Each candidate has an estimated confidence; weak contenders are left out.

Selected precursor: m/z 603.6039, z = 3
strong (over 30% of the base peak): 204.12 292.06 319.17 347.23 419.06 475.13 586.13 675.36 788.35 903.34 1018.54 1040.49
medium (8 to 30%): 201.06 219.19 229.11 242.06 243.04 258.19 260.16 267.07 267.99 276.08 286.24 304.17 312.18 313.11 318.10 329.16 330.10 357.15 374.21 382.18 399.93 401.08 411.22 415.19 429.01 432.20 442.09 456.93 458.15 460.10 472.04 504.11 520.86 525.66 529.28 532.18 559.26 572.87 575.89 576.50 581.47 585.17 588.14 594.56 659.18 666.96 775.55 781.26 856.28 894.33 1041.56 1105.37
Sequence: MQSMYQPSHETDNIK
Posterior probability: 0.98
Modifications: none
Formula: C75H117N21O27S2
Theoretical neutral mass: 1807.7869 Da
Error: +1.6 ppm
Protein match: Polyketide biosynthesis protein PksE (pksE, O34787)
Position in protein: 750-764
Taxon: Bacillus subtilis
Observed mass: 1807.790 Da
Stretches of unproven order: M1-S3, M4-Y5, P7-S8, H9-D12, N13-K15
Fragment matches:
b2-H2O+ or y2-H2O+ 242.06
y2+ or b2+ 260.16
a3+ 319.17
b3-H2O+ 329.16
b3+ 347.23
y3+ 374.21
y7++ 429.01
b4-H2O+ 460.10
y9++ 520.86
y10++ 585.17
y13++ or b13++ 775.55
y7+ 856.28
y9+ 1040.49
y9+ iso1 1041.56

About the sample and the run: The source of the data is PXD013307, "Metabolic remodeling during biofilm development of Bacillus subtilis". The sample derives from Bacillus subtilis subsp. subtilis NCIB 3610 = ATCC 6051 = DSM 10. Recorded for this sample: strain: NCIB 3610; material: pellicle biofilm cells; time: 28 h. Digested with trypsin. For these spectra the fragmentation method was HCD. Fragment masses are of low resolution, good to about 0.5 m/z.